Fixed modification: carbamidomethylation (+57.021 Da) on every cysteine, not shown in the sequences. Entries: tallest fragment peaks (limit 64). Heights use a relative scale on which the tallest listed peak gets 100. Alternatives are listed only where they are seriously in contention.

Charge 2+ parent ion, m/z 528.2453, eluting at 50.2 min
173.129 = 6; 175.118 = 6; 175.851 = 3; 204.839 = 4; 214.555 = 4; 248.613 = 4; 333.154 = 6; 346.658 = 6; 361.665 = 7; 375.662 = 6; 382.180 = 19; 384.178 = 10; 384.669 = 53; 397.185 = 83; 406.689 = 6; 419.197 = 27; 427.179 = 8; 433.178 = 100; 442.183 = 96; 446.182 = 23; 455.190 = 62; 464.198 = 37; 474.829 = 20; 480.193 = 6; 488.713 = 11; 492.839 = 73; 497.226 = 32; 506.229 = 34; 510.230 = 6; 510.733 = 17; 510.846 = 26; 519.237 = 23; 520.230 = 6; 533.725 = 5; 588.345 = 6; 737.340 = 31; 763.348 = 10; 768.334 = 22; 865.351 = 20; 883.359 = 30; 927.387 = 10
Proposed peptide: (carb)-QDHRNWR as its M+1 isotope, probability 50% or (carb)-QDHRN(deam)WR, probability 5% or anything else, probability 45%
Observed mass: 1054.476 Da (M+1 peak)
Labelled peaks for the leading candidate:
- y1, 175.118
- p-NH3²⁺, 519.237

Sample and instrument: This sample is of Homo sapiens origin. Experimental condition: material: monocyte culture supernatant (secretome); method: SDS-PAGE in-gel digest, nanoLC-MS/MS Q Exactive HCD, label-free. Fragmentation technique: HCD.